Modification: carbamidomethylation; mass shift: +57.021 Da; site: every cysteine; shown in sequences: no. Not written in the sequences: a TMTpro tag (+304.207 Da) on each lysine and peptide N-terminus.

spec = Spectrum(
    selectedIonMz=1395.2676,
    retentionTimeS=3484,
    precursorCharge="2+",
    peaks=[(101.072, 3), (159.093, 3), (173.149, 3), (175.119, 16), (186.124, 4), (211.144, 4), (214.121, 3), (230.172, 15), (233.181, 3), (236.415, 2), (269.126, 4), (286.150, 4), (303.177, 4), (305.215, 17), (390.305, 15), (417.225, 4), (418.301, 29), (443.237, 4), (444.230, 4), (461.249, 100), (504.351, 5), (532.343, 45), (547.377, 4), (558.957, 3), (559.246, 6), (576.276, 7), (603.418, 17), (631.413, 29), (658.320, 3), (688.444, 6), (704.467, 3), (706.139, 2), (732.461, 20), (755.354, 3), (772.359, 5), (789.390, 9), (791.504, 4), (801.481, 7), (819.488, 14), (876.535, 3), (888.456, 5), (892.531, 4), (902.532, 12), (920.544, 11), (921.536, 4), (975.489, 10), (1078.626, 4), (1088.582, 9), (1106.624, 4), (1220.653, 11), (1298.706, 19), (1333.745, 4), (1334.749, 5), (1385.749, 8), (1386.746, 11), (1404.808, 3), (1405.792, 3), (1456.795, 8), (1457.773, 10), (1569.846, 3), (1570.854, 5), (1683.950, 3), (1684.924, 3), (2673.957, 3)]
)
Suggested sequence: LNVTSTWNLASPLLSVNVDGTQR
Match probability: 99%
Chemical formula: C116[13C]7H202N32[15N]2O39; Share of listed intensity explained: 86%; Species: Mus musculus
Fragment assignments: {"101.072": "imm Q", "159.093": "imm W", "175.119": "y1", "186.124": "NV-CO internal", "211.144": "PL internal", "214.121": "NV internal", "286.150": "y2-NH3", "303.177": "y2", "305.215": "cleaved tag", "390.305": "a1", "418.301": "b1", "443.237": "y4-H2O", "461.249": "y4", "504.351": "a2", "532.343": "b2", "559.246": "y5-NH3", "576.276": "y5", "603.418": "a3", "631.413": "b3", "658.320": "y6-NH3", "704.467": "a4", "732.461": "b4", "772.359": "y7-NH3", "789.390": "y7", "801.481": "b5-H2O", "819.488": "b5", "888.456": "y8", "902.532": "b6-H2O", "920.544": "b6", "975.489": "y9", "1078.626": "a7", "1088.582": "y10", "1106.624": "b7", "1220.653": "b8", "1298.706": "y12", "1333.745": "b9", "1334.749": "b9 isotope", "1385.749": "y13", "1386.746": "parent-NH3²⁺", "1404.808": "b10", "1456.795": "y14", "1569.846": "y15", "1570.854": "b12-H2O", "1683.950": "b13-H2O", "1684.924": "b13-NH3"}

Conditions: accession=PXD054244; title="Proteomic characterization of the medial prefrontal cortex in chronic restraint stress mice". Species: Mus musculus. Conditions of this sample: material: medial prefrontal cortex. The protease used was trypsin. Instrument of acquisition: Orbitrap Fusion Lumos.